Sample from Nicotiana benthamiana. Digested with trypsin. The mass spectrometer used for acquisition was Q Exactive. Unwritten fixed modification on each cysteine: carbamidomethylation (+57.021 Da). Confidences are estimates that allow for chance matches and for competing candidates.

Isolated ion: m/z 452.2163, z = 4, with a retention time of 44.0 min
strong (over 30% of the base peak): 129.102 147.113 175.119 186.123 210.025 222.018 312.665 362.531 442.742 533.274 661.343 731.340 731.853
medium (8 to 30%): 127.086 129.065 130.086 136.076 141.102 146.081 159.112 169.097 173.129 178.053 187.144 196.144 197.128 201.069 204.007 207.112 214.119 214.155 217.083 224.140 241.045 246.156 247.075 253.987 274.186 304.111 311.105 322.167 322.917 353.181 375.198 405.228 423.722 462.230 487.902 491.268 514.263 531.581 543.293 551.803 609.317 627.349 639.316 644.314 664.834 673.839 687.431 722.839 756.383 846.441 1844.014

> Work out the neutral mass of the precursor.
Applying (m/z − 1.00728) × 4 yields 1804.836 Da.

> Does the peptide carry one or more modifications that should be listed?
Nope.

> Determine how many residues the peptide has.
Length: 16 residues.

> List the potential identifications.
{"NVMDEDQKGKQASEAR": "very strong, 99%"}

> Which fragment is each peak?
y1: 175.119
a2: 186.123
b2: 214.119
y2: 246.156
y3: 375.198
y8^2: 423.722
y4: 462.230
y13^3: 487.902
y14^3: 531.581
y10-NH3^2: 543.293
y10^2: 551.803
y11^2: 609.317
y12-H2O^2: 664.834
y12^2: 673.839
y13-NH3^2: 722.839
y8: 846.441

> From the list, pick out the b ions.
b2.